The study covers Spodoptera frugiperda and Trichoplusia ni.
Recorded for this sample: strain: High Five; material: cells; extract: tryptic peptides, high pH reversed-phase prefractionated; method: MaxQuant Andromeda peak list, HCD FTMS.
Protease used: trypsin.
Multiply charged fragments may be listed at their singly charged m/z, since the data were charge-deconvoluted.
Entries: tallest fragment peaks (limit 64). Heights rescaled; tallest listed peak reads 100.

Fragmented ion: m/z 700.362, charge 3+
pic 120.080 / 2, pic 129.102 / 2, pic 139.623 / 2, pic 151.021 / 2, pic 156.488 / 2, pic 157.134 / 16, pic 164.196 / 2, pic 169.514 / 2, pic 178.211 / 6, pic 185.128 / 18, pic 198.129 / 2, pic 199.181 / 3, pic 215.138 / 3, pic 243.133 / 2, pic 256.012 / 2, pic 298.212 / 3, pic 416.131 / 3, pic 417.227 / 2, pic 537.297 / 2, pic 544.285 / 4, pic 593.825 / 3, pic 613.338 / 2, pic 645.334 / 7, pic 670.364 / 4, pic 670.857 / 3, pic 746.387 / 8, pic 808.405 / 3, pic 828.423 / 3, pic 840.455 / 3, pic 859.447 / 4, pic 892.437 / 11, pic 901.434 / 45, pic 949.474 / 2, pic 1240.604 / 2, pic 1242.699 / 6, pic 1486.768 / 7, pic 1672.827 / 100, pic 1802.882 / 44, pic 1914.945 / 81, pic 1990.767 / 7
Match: ALLEGEEDRLNLTTQSPGR
Probability: 0.99
Chemical formula: C87H147N27O33 | Matched intensity: 79% | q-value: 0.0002 | Taxon: Trichoplusia ni | Order not shown by the fragments: A1-L2, E7-D8, R9-N11, Q15-R19
Annotation:
1672.83 → y15+
1914.95 → y17+
901.43 → y16++
185.13 → b2+
157.13 → a2+
892.44 → y16-H2O++
746.39 → y7+
645.33 → y6+
1486.77 → y13+
1242.70 → y11+
544.29 → y5+
670.36 → y12-H2O++
859.45 → y8+
808.41 → y14++
298.21 → b3+
670.86 → y12-NH3++
215.14 → int LT
949.47 → y17-NH3++
613.34 → y11-NH3++
1240.60 → b11+
243.13 → int LE